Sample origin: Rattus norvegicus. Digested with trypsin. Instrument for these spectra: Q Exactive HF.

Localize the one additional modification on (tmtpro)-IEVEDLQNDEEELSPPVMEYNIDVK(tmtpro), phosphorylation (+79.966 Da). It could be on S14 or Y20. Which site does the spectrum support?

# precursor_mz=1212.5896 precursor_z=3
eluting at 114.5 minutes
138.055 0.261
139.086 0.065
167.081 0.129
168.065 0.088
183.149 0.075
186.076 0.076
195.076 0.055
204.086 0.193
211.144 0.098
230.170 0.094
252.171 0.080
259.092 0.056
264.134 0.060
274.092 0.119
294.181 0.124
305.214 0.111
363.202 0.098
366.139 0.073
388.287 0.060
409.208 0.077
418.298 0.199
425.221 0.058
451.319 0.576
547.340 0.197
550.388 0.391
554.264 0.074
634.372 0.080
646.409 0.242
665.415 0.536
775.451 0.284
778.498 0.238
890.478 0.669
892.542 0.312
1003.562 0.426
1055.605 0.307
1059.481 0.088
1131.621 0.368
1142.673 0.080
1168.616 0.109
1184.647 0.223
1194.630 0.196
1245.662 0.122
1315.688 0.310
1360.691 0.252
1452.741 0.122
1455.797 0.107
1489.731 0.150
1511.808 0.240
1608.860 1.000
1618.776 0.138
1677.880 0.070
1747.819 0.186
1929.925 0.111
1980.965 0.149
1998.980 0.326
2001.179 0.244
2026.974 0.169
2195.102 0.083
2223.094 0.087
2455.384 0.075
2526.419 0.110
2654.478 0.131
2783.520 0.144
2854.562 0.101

y6 at 1055.605, y8 at 1315.688 and y11 at 1608.860 will fit S14 but will not fit Y20. The site is S14, and the peptide is written (tmtpro)-IEVEDLQNDEEELS(ph)PPVMEYNIDVK(tmtpro).

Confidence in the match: near certain
Fragment matches: 259.09 (internal EE), 294.18 (internal PPV), 305.21 (cleaved tag), 418.30 (b1), 425.22 (internal PPVM), 451.32 (y1), 547.34 (b2), 550.39 (y2), 554.26 (internal PPVME), 646.41 (b3), 665.42 (y3), 775.45 (b4), 778.50 (y4), 890.48 (b5), 892.54 (y5), 1003.56 (b6), 1055.61 (y6), 1131.62 (b7), 1184.65 (y7), 1245.66 (b8), 1315.69 (y8), 1360.69 (b9), 1489.73 (b10), 1511.81 (y10), 1608.86 (y11), 1618.78 (b11), 1677.88 (y12-H3PO4), 1747.82 (b12), 1929.93 (b14-H3PO4), 2026.97 (b15-H3PO4), 2223.09 (b17-H3PO4)